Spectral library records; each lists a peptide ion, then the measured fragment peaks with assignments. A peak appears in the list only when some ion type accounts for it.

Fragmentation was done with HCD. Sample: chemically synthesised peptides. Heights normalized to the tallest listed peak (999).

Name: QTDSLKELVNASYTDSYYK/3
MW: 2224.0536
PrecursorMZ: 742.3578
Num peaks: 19
101.070 128 a1
129.102 999 y1-H2O
130.086 199 y1-NH3
136.076 891 immonium Y
147.113 401 y1
310.175 275 y2
470.297 199 internal-KELV
560.271 267 y4
675.308 173 y5
736.360 165 parent-H2O³⁺
776.352 466 y6
785.373 274 b7-NH3
898.460 379 b8-NH3
915.480 140 b8
939.415 389 y7
1026.450 594 y8
1097.481 180 y9
1211.525 436 y10
1269.633 130 b12-NH3
Conf.: 99%

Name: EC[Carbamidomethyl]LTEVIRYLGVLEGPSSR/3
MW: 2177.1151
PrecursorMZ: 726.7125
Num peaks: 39
136.076 100 immonium Y
215.137 47 internal-LT
243.133 52 internal-LE
272.070 214 b2-H2O
290.080 295 b2
373.196 99 y7²⁺
385.154 105 b3-H2O
403.161 60 b3
446.234 220 y4
486.198 136 b4-H2O
492.250 144 b8-H2O²⁺
501.258 63 b8²⁺
503.257 682 y5
582.787 74 b9²⁺
614.289 54 y6-H2O
615.243 60 b5-H2O
632.299 631 y6
658.839 101 b11-H2O²⁺
667.367 196 y12²⁺
714.307 82 b6-H2O
717.380 98 b12²⁺
723.906 308 y13²⁺
745.383 505 y7
764.922 296 b13-H2O²⁺
773.439 352 y14²⁺
837.963 486 y15²⁺
844.449 107 y8
888.486 999 y16²⁺
901.473 582 y9
945.030 793 y17²⁺
983.496 153 b8-H2O
1146.564 129 b9-H2O
1147.546 85 b9-NH3
1259.648 61 b10-H2O
1316.668 193 b11-H2O
1334.669 86 b11
1415.738 92 b12-H2O
1433.748 59 b12
1434.749 69 b12+i
Conf.: 99%

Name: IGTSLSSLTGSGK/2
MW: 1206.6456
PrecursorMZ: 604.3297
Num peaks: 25
171.113 37 b2
204.134 16 y2
272.161 47 b3
291.165 11 y3
341.182 32 b4-H2O
348.187 32 y4
359.192 37 b4
444.282 24 a5
449.236 41 y5
454.266 49 b5-H2O
472.277 69 b5
510.272 62 y11-H2O²⁺
519.277 92 y11²⁺
538.783 19 y12-H2O²⁺
541.300 17 b6-H2O
547.784 24 y12²⁺
559.308 17 b6
562.318 25 y6
595.325 999 parent-H2O²⁺
649.352 72 y7
736.383 230 y8
849.468 63 y9
936.501 63 y10
1037.548 34 y11
1094.569 55 y12
Conf.: 99%